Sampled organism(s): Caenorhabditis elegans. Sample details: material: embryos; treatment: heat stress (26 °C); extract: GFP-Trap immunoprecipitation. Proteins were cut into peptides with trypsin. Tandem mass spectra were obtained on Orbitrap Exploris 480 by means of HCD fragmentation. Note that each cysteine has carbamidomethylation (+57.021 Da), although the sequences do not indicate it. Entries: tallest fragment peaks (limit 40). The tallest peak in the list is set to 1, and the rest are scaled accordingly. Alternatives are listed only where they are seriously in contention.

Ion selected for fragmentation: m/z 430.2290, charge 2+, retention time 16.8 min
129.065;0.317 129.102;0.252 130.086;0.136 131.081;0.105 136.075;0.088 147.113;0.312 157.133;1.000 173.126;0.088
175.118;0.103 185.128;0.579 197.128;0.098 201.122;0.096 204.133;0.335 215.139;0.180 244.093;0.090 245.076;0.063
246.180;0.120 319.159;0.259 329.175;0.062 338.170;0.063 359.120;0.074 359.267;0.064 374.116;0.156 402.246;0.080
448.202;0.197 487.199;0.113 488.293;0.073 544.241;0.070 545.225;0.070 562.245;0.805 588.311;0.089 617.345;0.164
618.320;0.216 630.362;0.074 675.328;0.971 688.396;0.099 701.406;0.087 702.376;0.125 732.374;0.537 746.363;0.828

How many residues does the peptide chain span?
The peptide has 8 residues.

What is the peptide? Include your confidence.
LAINEDGK (confident, 99%)

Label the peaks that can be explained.
129.10	y1-H2O
130.09	y1-NH3
147.11	y1
157.13	a2
185.13	b2
204.13	y2
244.09	internal NE
245.08	internal ED
319.16	y3
338.17	y6^2+
359.12	internal NED
448.20	y4
562.25	y5
675.33	y6
746.36	y7

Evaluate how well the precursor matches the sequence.
The calculated m/z is 430.2296, so the error is -1.5 ppm.

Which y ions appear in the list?
y1, y2, y3, y4, y5, y6 and y7.